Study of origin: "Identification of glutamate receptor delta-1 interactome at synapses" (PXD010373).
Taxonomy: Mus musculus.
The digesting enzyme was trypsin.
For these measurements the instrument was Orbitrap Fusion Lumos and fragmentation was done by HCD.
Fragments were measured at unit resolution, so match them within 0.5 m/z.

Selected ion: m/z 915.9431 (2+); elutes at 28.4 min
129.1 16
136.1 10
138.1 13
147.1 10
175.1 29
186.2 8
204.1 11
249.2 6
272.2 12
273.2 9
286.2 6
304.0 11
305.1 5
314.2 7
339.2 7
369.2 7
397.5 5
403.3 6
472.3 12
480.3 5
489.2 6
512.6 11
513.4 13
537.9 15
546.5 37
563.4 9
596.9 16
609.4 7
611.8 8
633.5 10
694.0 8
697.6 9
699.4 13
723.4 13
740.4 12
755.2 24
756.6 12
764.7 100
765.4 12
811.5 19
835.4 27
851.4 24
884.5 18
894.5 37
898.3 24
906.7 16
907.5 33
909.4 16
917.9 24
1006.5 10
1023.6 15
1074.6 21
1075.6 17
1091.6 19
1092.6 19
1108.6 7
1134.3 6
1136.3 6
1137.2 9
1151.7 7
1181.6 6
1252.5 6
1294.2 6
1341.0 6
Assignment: STDMGFTPPSSPPTRPR - 0.90
PTMs: none
Molecular formula: C78H123N23O26S
Theoretical neutral mass: 1829.8730 Da
Share of listed intensity explained: 33%
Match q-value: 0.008
Source protein: Kinesin-like protein KIF21B (Kif21b, Q9QXL1)
Residues: 1233-1249
Species: Mus musculus
Measured neutral mass: 1829.872 Da
Residues the ladder does not order: S1-D3, M4-F6, P8-S11, P12-R15
Fragment matches:
175.1  y1
272.2  y2
286.2  b3-H2O
304.0  b3
546.5  y10(2+)
596.9  y11(2+)
609.4  y5-NH3
723.4  y6
740.4  b7
764.7  y14(2+)
1074.6  y10-NH3
1075.6  y10-NH3 iso1
1091.6  y10
1108.6  b11